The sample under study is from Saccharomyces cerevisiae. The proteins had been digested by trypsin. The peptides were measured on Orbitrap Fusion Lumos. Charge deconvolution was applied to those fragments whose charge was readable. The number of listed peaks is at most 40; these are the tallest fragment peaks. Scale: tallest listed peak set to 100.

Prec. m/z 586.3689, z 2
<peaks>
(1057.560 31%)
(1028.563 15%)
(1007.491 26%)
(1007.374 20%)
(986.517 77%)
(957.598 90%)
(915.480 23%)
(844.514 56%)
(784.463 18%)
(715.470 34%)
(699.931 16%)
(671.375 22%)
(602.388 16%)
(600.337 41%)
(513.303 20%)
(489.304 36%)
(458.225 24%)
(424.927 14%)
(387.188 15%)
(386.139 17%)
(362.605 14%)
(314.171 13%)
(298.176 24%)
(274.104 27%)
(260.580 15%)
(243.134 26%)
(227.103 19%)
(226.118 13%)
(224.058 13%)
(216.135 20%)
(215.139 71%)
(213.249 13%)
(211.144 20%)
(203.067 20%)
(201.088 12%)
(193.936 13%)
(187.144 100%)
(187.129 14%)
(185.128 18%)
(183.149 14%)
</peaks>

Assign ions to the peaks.
m/z 187.144: a2
m/z 957.598: y8
m/z 215.139: b2
m/z 844.514: y7
m/z 489.304: y4
m/z 715.470: y6
m/z 602.388: y5

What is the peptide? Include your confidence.
TLLELLTQLK 99%

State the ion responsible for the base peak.
m/z 187.144 represents a2, namely the first 2 residues (TL), charge 1+, minus CO.

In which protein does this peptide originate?
Serine/threonine-protein kinase TOR2 (TOR2, P32600), residues 719 to 728.

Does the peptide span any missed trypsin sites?
Missed cleavages: none.